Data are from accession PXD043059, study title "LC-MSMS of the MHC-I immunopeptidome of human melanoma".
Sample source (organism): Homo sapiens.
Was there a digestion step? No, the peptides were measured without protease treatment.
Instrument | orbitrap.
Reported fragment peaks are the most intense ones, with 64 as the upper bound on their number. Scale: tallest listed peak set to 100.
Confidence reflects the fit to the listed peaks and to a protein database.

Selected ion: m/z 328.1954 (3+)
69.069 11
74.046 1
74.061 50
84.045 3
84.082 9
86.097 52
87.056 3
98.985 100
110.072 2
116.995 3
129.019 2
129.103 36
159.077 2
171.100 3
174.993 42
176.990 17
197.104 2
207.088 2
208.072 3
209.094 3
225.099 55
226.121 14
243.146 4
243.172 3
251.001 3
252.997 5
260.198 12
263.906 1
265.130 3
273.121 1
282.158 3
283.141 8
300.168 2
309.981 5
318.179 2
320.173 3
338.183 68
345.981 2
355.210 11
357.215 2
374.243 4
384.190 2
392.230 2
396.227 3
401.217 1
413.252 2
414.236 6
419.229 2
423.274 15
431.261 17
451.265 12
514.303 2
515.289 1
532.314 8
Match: SHIITGNKI [confident, 99%]
Mass error: +3.7 ppm
Intensity explained: 53%
Cleavages seen: 6 of 8
Measured neutral mass: 981.564 Da
Fragment annotation: immonium T (74.061), immonium K-NH3 (84.082), immonium L/I (86.097), immonium N (87.056), immonium H (110.072), a2 (197.104), b2-H2O (207.088), b2 (225.099), y2-NH3 (243.172), y2 (260.198), int TGN (273.121), int GNK (300.168), b3-H2O (320.173), b3 (338.183), y3-NH3 (357.215), y3 (374.243), int TGNK (401.217), y4-H2O (413.252), y4-NH3 (414.236), a4 (423.274), y4 (431.261), b4 (451.265), y5-H2O (514.303), y5-NH3 (515.289), y5 (532.314)